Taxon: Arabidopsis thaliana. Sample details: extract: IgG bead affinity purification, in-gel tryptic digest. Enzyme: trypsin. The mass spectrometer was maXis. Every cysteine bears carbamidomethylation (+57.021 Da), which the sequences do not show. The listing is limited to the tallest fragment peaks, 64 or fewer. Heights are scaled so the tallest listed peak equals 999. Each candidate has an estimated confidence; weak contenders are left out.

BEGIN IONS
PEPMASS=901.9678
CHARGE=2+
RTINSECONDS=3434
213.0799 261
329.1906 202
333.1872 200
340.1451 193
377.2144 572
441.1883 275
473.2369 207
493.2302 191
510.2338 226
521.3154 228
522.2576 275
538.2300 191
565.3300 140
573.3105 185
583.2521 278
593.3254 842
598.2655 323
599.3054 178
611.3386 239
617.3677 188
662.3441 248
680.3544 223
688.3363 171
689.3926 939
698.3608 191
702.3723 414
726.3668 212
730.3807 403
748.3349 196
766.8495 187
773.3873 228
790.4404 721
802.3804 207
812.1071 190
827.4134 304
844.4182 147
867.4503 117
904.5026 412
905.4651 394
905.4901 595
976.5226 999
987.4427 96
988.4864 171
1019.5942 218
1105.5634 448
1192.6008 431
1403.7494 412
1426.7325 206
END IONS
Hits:
#1 ETLGPISEWTGAAITTR (highly likely)
Precursor error: +0.0 ppm
Explained intensity: 43%
Precursor neutral mass: 1801.921 Da
Ion assignments:
377.2144  y3
689.3926  y7
790.4404  y8
976.5226  y9
1105.5634  y10
1192.6008  y11
730.3807  y14 2+
611.3386  b6
827.4134  b8
1426.7325  b14
593.3254  b6-H2O
680.3544  b7-H2O